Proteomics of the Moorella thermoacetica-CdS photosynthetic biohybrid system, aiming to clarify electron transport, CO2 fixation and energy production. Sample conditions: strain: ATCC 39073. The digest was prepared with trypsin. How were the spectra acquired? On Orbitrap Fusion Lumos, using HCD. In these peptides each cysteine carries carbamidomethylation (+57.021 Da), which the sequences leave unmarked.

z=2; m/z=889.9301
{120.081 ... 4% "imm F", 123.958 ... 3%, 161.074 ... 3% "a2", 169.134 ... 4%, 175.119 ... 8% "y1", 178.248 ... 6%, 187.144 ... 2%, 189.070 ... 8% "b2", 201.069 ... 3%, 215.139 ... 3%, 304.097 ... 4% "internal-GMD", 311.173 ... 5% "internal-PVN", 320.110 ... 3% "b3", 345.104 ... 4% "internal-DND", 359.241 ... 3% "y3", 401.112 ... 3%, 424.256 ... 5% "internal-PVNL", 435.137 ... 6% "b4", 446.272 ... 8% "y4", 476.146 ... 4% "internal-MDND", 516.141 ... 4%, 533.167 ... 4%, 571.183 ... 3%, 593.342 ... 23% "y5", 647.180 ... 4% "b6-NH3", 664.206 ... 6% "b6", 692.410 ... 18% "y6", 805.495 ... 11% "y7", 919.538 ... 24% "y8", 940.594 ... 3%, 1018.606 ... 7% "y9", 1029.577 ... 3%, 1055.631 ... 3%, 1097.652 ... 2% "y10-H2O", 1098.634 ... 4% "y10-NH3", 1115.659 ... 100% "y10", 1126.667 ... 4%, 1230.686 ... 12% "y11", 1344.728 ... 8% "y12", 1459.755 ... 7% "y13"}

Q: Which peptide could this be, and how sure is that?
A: MGMDNDPVNLVFSAIR
Match confidence: secure

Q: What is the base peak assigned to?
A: That's y10 at m/z 1115.659, in other words the last 10 residues (PVNLVFSAIR), charge 1+.